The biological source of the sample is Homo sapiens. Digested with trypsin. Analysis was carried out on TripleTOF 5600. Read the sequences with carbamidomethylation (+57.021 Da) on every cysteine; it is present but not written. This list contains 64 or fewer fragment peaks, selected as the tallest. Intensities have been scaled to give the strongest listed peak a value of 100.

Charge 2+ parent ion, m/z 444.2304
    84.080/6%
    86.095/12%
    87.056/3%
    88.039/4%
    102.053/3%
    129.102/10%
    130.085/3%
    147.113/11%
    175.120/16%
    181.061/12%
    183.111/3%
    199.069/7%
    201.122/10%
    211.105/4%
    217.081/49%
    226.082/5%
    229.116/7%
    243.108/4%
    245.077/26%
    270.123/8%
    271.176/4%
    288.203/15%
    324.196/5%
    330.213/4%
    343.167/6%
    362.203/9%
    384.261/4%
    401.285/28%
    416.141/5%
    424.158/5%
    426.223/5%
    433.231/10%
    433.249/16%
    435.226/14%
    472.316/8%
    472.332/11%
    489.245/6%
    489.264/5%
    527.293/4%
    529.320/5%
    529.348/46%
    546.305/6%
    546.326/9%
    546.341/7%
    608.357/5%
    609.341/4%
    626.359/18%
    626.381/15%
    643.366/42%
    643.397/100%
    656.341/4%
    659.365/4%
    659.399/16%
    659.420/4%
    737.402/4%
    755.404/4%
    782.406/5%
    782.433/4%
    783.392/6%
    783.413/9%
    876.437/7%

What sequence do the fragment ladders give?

Precursor m/z 444.2304 at 2+ works out to 886.446 Da neutral mass.

Reading the y ions from the C-terminus, with water plus a proton (19.018) as the start:
y1 175.120: +156.102 = R
y2 288.203: +113.083 = L/I
y3 401.285: +113.082 = L/I
y4 472.332: +71.047 = A
y5 529.348: +57.016 = G
y6 643.397: +114.049 = N
Step from the final y ion to the whole peptide (MH+): 244.06 = a gap that could be D + E

The b ions, taken from the N-terminus, build up from a proton (1.007):
b2 245.077: +244.070 = a gap that could be D + E, or M(+15.99) + P
b4 416.141: +171.064 = a gap that could be G + N

What the steps support is (244.070 Da)NGALLR; they leave the rest open. L is written for L/I.

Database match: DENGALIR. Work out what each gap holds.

DE accounts for the 244.070 gap (calc. 244.070).
The whole peptide comes to 886.451 Da, against 886.446 measured.

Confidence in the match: almost certain
Matched peaks:
86.095	immonium L/I
87.056	immonium N
88.039	a1
175.120	y1
217.081	a2
243.108	int(NGA)
245.077	b2
271.176	y2-NH3
288.203	y2
384.261	y3-NH3
401.285	y3
416.141	b4
435.226	p-H2O 2+
472.332	y4
529.348	y5
626.359	y6-NH3
643.397	y6
755.404	y7-NH3